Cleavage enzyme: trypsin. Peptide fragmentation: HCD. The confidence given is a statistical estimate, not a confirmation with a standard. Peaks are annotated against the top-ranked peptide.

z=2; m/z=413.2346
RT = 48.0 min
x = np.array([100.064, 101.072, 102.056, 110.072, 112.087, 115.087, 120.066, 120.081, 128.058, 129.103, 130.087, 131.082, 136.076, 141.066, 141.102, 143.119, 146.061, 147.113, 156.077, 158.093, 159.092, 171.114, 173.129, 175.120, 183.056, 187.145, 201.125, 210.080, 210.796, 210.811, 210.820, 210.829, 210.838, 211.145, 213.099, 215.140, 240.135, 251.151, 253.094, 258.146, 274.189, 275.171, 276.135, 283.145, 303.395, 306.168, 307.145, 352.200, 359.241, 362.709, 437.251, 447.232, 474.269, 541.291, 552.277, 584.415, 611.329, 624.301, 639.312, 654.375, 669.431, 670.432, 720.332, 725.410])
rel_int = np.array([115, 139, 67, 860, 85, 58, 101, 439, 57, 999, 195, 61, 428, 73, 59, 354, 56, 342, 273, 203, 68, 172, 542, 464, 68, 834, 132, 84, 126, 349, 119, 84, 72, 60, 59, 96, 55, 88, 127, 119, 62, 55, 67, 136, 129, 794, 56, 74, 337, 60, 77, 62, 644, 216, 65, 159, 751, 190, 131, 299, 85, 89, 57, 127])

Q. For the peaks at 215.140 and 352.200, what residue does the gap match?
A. The two peaks differ by 137.060; this matches histidine (H), residue mass 137.059.

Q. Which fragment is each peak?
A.
- H immonium, 110.072
- a2, 187.145
- y5 2+, 306.168
- y5, 611.329
- y4, 474.269
- y1, 175.120
- y3, 359.241
- y1-NH3, 158.093
- b2, 215.140
- R-NH3 immonium, 112.087
- b3, 352.200
- y6 2+, 362.709

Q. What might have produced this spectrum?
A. TLHDALR (98%)

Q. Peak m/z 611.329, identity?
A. m/z 611.329 corresponds to y5, i.e. the last 5 residues (HDALR), charge 1+.

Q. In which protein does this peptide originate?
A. fumarate hydratase (Fum1, Q8SXM1), residues 198 to 204.

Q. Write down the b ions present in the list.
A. b2 and b3.

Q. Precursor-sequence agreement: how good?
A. The calculated m/z is 413.2325, so the error is +5.1 ppm.